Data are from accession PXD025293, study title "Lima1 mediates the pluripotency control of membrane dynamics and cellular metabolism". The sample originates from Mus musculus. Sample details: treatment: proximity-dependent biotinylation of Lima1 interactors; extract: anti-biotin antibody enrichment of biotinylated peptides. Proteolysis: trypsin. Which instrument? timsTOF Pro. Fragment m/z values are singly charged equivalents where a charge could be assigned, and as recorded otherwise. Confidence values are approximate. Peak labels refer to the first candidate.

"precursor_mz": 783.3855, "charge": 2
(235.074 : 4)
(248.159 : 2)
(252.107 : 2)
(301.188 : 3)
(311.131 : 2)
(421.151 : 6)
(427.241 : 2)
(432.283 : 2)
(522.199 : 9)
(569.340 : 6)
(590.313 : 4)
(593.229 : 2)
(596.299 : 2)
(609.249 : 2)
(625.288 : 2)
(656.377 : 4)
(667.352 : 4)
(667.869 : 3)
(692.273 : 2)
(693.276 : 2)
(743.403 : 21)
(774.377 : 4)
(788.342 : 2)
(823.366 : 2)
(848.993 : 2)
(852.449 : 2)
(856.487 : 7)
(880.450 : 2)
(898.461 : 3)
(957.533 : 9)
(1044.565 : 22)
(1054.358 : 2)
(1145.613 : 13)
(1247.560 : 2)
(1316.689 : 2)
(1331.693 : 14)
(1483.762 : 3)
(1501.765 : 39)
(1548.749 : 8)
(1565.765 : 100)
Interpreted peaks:
235.074  b_2
248.159  y_2
301.188  y_3-H2O
421.151  b_3
432.283  y_4
522.199  b_4
569.340  y_5
656.377  y_6
692.273  b_6-H2O
743.403  y_7
774.377  precursor-H2O++
823.366  b_7
856.487  y_8
957.533  y_9
1044.565  y_10
1145.613  y_11
1247.560  b_11
1331.693  y_12
1565.765  precursor
Proposed peptide: SM[+15.9949]WTSTISSHLATK
Confidence in the match: 0.99
Chemical formula: C67H108N18O23S; Calculated mass: 1564.7555 Da; Cleavages seen: 11 of 13; Protein: Dihydropteridine reductase (Qdpr, Q8BVI4); Taxon: Mus musculus; Precursor neutral mass: 1564.756 Da; Specificity: one end was not made by the enzyme; Stretches of unproven order: S1-M2, T13-K14